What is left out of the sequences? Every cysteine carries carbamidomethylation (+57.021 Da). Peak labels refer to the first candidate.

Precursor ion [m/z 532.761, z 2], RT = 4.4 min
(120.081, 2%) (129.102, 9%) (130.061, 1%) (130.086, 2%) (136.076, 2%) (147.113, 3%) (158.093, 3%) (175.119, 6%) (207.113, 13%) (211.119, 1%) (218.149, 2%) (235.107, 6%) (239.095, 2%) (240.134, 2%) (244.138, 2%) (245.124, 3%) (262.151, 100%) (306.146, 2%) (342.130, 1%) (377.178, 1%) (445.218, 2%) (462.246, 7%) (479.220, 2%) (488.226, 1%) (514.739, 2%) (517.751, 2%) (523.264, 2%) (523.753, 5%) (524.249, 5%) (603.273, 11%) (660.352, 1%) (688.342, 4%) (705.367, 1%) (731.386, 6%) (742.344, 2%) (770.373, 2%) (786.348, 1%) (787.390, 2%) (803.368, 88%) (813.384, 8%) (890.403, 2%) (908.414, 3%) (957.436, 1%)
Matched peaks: [(175.119, "y(1)"), (262.151, "y(2)"), (377.178, "y(3)"), (603.273, "y(5)"), (235.107, "b(2)"), (306.146, "b(3)"), (462.246, "b(4)"), (688.342, "b(6)"), (803.368, "b(7)"), (890.403, "b(8)"), (158.093, "y(1)-17"), (244.138, "y(2)-18"), (245.124, "y(2)-17"), (742.344, "y(6)-17"), (813.384, "y(7)-17"), (445.218, "b(4)-17"), (786.348, "b(7)-17"), (207.113, "a(2)"), (523.753, "parent-18^2"), (524.249, "parent-17^2"), (342.130, "int. PED"), (120.081, "immonium F")]
What it could be:
1. SFARPEDSR (confidence 0.99)
Matched intensity: 85%; Backbone bonds with an ion: 6 of 8; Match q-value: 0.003; Order taken from the database: S1-F2, P5-E6

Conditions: Proteins were cut into peptides with trypsin. Note that fragmentation was by HCD.